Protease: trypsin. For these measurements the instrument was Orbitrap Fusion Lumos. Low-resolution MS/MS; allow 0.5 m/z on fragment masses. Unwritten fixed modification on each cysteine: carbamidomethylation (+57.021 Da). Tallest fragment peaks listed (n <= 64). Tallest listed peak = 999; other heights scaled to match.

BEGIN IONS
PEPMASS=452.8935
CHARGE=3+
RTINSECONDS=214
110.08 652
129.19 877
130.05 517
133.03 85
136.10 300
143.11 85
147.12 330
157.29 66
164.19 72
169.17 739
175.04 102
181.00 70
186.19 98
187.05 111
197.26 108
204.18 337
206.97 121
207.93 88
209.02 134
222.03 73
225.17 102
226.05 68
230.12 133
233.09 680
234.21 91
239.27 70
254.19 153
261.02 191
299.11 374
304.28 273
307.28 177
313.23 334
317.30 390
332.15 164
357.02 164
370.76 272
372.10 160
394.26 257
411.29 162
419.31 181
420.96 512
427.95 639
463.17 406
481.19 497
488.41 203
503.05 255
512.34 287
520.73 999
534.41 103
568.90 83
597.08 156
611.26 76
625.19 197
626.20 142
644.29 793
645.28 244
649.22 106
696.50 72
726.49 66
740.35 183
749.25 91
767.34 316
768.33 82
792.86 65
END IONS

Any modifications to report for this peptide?
No.

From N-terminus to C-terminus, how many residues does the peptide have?
12 amino acid residues.

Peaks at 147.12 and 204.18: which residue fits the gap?
The match is glycine (G): gap 57.06, residue mass 57.02.

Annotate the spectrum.
520.73 b9++
129.19 a1+
110.08 immonium H
427.95 b7++
463.17 b8++
317.30 y3+
204.18 y2+
313.23 b5++
147.12 y1+
370.76 b6++
488.41 b4+
740.35 b6+
254.19 b2+
186.19 y2-H2O+

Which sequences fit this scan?
#1 RPFSHDNADIGK [0.99]

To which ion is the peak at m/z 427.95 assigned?
The ion b7++ accounts for m/z 427.95: the first 7 residues (RPFSHDN), charge 2+.

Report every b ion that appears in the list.
b2, b4, b5, b6, b7, b8 and b9.